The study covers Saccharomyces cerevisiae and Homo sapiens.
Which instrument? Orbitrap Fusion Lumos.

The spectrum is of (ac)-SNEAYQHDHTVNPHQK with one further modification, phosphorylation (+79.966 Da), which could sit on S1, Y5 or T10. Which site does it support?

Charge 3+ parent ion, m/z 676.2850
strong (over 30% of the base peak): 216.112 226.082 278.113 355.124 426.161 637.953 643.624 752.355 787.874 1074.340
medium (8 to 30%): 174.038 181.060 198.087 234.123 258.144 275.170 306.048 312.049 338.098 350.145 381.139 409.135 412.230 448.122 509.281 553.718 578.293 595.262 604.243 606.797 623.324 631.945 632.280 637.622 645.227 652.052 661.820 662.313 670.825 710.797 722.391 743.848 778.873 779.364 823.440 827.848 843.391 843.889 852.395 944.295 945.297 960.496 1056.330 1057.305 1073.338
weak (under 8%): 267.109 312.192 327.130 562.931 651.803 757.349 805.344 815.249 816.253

The peptide is (ac)-S(ph)NEAYQHDHTVNPHQK, with the modification on S1. Ion evidence (y12++ at 752.355, y13++ at 787.874 and y14++ at 852.395) fits S1, not Y5. The site that agrees with y12++ at 752.355, y13++ at 787.874 and y14++ at 852.395 is S1 and not T10.

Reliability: 0.99
Annotation:
| m/z | ion |
|---|---|
| 226.082 | b2-H3PO4 |
| 258.144 | y2-NH3 |
| 275.170 | y2 |
| 306.048 | b2-H2O |
| 355.124 | b3-H3PO4 |
| 412.230 | y3 |
| 426.161 | b4-H3PO4 |
| 509.281 | y4 |
| 553.718 | b9-H3PO4++ |
| 604.243 | b10-H3PO4++ |
| 606.797 | y10++ |
| 623.324 | y5 |
| 643.624 | p-H3PO4+++ |
| 661.820 | y11-H2O++ |
| 662.313 | y11-NH3++ |
| 670.825 | y11++ |
| 710.797 | b12-H3PO4++ |
| 722.391 | y6 |
| 743.848 | y12-NH3++ |
| 752.355 | y12++ |
| 778.873 | y13-H2O++ |
| 779.364 | y13-NH3++ |
| 787.874 | y13++ |
| 823.440 | y7 |
| 827.848 | b14-H3PO4++ |
| 843.391 | y14-H2O++ |
| 843.889 | y14-NH3++ |
| 852.395 | y14++ |
| 960.496 | y8 |